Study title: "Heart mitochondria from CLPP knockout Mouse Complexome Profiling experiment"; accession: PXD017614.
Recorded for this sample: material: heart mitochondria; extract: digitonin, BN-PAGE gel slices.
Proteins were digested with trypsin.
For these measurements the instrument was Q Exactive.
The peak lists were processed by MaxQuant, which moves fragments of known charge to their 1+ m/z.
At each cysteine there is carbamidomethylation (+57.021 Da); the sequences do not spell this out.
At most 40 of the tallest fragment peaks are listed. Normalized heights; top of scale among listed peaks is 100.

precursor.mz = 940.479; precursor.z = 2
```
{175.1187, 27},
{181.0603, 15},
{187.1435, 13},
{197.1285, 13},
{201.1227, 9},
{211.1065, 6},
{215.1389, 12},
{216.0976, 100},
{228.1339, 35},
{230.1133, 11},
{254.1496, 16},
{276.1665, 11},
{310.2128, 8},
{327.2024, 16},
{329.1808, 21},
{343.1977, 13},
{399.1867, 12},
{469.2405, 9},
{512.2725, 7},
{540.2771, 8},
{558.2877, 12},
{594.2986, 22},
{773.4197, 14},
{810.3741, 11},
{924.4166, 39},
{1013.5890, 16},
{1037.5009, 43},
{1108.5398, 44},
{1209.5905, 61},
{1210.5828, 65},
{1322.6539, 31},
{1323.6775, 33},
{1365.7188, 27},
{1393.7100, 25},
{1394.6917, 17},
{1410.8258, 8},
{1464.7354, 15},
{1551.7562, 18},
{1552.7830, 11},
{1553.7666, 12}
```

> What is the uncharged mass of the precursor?
1878.943 Da. Working: subtract the proton mass 1.00728 from the m/z, then multiply by 2.

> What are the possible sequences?
SQLSAAITALNSESNFAR, probability 0.99

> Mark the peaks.
175.1187 y1 | 594.2986 y5 | 810.3741 y7 | 924.4166 y8 | 1037.5009 y9 | 1108.5398 y10 | 1209.5905 y11 | 1322.6539 y12 | 1393.7100 y13 | 1464.7354 y14 | 1551.7562 y15 | 216.0976 b2 | 329.1808 b3 | 558.2877 b6 | 399.1867 b4-NH3 | 469.2405 b5-H2O | 540.2771 b6-H2O | 187.1435 internal IT-CO | 197.1285 internal IT-H2O | 201.1227 internal LS | 215.1389 internal IT | 228.1339 internal LN | 230.1133 internal SAA | 343.1977 internal LSAA

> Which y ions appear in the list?
y1, y5, y7, y8, y9, y10, y11, y12, y13, y14 and y15.